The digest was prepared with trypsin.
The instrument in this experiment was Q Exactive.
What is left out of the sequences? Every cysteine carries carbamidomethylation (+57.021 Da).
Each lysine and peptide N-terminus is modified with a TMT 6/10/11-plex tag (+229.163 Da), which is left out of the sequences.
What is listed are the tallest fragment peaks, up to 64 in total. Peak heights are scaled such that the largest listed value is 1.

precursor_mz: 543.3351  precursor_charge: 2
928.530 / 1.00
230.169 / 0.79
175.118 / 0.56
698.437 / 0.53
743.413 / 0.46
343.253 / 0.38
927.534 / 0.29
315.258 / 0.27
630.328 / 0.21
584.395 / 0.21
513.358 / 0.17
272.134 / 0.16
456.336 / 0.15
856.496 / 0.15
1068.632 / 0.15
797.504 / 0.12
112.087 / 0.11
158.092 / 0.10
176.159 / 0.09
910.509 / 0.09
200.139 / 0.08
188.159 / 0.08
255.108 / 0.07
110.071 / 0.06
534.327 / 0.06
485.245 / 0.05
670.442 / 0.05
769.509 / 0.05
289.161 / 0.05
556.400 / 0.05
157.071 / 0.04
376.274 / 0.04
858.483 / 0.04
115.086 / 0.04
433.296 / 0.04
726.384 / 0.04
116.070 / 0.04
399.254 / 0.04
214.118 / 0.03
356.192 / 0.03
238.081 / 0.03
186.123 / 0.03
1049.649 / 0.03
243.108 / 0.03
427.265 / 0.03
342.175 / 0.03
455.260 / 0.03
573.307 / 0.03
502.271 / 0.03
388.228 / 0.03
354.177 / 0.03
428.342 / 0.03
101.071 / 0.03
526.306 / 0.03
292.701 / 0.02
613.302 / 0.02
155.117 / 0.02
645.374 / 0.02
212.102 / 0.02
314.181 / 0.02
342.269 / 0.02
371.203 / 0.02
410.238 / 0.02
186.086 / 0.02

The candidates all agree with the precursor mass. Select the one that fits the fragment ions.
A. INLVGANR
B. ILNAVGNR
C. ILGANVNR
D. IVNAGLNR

ILGANVNR (C). Match counts for b and y ions: 5 for A, 7 for B, 13 for C and 5 for D.

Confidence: near certain
Peak identities: 230.169: cleaved tag, 175.118: y1+, 698.437: b5+, 743.413: y7+, 343.253: b1+, 315.258: a1+, 630.328: y6+, 584.395: b4+, 513.358: b3+, 272.134: y2-NH3+, 456.336: b2+, 797.504: b6+, 112.087: imm(R-NH3), 158.092: y1-NH3+, 534.327: precursor-H2O++, 485.245: y4-NH3+, 670.442: a5+, 769.509: a6+, 289.161: y2+, 556.400: a4+, 726.384: y7-NH3+, 214.118: internal-NV, 356.192: internal-LGAN, 186.123: internal-NV-CO, 243.108: internal-GAN, 342.175: internal-GANV, 573.307: y5+, 502.271: y4+, 388.228: y3+, 428.342: a2+, 613.302: y6-NH3+, 371.203: y3-NH3+, 186.086: internal-AN